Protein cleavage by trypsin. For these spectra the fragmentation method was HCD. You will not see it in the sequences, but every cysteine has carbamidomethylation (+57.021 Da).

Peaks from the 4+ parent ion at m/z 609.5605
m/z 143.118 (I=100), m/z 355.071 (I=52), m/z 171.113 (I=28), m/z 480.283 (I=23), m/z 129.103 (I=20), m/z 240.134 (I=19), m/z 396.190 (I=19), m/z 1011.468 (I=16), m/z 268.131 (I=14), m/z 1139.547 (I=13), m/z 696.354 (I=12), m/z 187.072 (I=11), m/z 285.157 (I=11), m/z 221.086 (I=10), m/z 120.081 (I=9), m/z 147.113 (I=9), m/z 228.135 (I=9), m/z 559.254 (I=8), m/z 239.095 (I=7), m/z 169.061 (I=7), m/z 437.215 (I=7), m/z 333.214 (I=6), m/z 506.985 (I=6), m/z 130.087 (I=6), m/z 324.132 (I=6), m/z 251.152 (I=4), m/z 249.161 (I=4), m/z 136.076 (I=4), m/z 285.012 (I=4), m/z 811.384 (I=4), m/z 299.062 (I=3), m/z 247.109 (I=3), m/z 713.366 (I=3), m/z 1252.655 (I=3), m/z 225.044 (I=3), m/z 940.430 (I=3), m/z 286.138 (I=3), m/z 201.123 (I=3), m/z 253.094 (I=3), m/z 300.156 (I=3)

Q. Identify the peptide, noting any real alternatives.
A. AVEGVQYIADHLKAEDTDFSVK
Match confidence: near certain

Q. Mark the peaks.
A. 120.081 (imm F), 129.103 (y1-H2O), 130.087 (y1-NH3), 136.076 (imm Y), 143.118 (a2), 147.113 (y1), 169.061 (internal-EG-H2O), 171.113 (b2), 187.072 (internal-EG), 228.135 (internal-VQ), 251.152 (internal-HL), 253.094 (internal-DH), 268.131 (internal-VEG-H2O), 285.157 (internal-GVQ), 286.138 (internal-VEG), 300.156 (b3), 324.132 (internal-ADH), 333.214 (y3), 437.215 (internal-IADH), 480.283 (y4), 696.354 (y6), 811.384 (y7), 940.430 (y8), 1011.468 (y9), 1252.655 (y11)

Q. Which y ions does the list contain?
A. y1, y3, y4, y6, y7, y8, y9 and y11.

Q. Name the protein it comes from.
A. Neuronal acetylcholine receptor subunit alpha-4 (CHRNA4, P43681), residues 567 to 588.